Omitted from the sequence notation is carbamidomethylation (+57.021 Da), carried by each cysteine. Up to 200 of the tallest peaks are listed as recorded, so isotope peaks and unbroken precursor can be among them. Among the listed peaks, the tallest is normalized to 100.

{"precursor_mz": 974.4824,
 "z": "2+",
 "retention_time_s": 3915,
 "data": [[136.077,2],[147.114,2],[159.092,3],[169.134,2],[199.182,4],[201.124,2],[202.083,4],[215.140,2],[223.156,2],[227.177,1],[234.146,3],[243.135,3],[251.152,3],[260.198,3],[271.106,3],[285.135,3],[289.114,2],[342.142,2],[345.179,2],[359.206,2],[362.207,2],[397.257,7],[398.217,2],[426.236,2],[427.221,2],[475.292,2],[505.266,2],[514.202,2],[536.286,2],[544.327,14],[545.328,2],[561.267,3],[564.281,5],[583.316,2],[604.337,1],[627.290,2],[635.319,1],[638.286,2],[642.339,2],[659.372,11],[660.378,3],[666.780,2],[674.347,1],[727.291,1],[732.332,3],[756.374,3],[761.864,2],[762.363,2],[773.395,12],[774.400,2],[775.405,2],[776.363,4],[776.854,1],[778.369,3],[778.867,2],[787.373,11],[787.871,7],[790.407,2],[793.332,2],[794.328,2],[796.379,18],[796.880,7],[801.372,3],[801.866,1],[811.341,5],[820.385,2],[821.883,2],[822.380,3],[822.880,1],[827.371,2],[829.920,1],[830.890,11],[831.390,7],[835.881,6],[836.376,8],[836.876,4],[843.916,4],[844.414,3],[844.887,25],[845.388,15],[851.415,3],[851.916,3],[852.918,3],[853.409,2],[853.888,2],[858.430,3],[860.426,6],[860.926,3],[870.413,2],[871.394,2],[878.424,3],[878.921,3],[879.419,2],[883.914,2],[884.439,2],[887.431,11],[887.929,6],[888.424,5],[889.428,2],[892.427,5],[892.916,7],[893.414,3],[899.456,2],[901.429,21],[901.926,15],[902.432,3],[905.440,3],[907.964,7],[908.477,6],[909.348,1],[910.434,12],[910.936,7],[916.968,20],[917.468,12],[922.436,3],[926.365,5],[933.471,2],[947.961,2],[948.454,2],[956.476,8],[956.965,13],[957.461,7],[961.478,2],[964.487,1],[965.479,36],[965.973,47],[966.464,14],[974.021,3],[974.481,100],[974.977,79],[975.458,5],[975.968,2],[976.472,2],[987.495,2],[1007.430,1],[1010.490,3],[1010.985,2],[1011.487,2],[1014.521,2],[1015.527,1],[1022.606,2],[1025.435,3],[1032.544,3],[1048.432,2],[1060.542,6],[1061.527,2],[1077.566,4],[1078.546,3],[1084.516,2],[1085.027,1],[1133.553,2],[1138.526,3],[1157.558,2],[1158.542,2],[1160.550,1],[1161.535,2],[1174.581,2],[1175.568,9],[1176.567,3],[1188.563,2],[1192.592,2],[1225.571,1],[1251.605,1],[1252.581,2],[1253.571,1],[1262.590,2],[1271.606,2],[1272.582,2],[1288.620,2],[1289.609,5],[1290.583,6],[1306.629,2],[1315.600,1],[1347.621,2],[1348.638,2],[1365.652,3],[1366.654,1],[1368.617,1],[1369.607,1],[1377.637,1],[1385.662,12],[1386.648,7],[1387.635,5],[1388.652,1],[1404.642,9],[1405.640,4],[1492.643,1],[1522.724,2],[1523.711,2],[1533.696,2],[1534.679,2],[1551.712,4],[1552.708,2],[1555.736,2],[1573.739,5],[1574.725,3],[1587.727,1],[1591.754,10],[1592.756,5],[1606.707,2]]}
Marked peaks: 147.114 is y_1 +K; 260.198 is y_2 +I; 397.257 is y_3 +H; 544.327 is y_4 +F; 773.395 is y_6 +ND; 926.365 is y_7 +D(ca); 1025.435 is y_8 +V; 1138.526 is y_9 +L; 1251.605 is y_10 +I; 1365.652 is y_11 +N; 1591.754 is y_13 +PE; 796.379 is y_13 2+; 860.426 is y_14 2+ +K; 916.968 is y_15 2+ +L; 583.316 is b_5; 1175.568 is b_10; 1289.609 is b_11 +N; 1404.642 is b_12 +D; 1551.712 is b_13 +F; 776.363 is b_13 2+; 844.887 is b_14 2+ +H; 901.429 is b_15 2+ +I; 756.374 is y_6-NH3; 909.348 is y_7-NH3; 1007.430 is y_8-H2O; 1348.638 is y_11-NH3; 1573.739 is y_13-H2O; 787.373 is y_13-H2O 2+; 851.415 is y_14-H2O 2+; 907.964 is y_15-H2O 2+; 1157.558 is b_10-H2O; 1158.542 is b_10-NH3; 1271.606 is b_11-H2O; 1272.582 is b_11-NH3; 1533.696 is b_13-H2O; 1534.679 is b_13-NH3; 835.881 is b_14-H2O 2+; 836.376 is b_14-NH3 2+; 892.427 is b_15-H2O 2+; 892.916 is b_15-NH3 2+; 201.124 is a_2; 1523.711 is a_13; 965.479 is parent-H2O 2+; 965.973 is parent-NH3 2+; 974.481 is parent 2+; 199.182 is int(IL-CO); 223.156 is int(HI-CO); 227.177 is int(IL); 251.152 is int(HI); 285.135 is int(FH); 545.328 is y_4 13C; 774.400 is y_6 13C; 787.871 is y_13-H2O 2+ 13C; 796.880 is y_13 2+ 13C; 836.876 is b_14-NH3 2+ 13C; 845.388 is b_14 2+ 13C; 851.916 is y_14-H2O 2+ 13C; 860.926 is y_14 2+ 13C; 893.414 is b_15-NH3 2+ 13C; 901.926 is b_15 2+ 13C; 902.432 is b_15 2+ 13C2; 917.468 is y_15 2+ 13C; 974.977 is parent 2+ 13C; 1176.567 is b_10 13C; 1366.654 is y_11 13C; 1405.640 is b_12 13C; 1552.708 is b_13 13C; 1592.756 is y_13 13C
Best hit: DLKPENILVDNDFHIK plus a calcium ion in place of two protons (+37.947 Da), site not determined
Probability correct: 0.90
Alternative assignments: none close
Protein's organism: Homo sapiens; Observed mass: 1946.950 Da

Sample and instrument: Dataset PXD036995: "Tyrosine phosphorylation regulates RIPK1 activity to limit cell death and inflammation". Organism: Homo sapiens. Sample details: strain: HEK293T; material: cells; genotype: overexpression of Flag-tagged human RIPK1; treatment: anti-Flag pull-down of Flag-RIPK1; extract: anti-Flag immunoprecipitate, in-gel tryptic digest. For digestion, trypsin was used. Fragment spectra were generated by HCD and measured on Orbitrap Fusion.